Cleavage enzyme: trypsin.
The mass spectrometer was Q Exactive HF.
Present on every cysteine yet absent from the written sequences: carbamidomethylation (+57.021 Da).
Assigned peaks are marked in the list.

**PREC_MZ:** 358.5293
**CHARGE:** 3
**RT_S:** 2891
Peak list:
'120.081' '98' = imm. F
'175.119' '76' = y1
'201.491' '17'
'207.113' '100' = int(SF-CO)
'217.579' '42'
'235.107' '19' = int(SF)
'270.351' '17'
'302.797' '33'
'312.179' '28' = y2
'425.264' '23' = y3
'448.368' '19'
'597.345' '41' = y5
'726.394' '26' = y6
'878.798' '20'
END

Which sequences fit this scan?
{"LSFETAIHR": 0.99}

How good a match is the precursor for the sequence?
The calculated m/z equals 358.5295; accordingly, the error equals -0.4 ppm.

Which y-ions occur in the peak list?
y1, y2, y3, y5 and y6.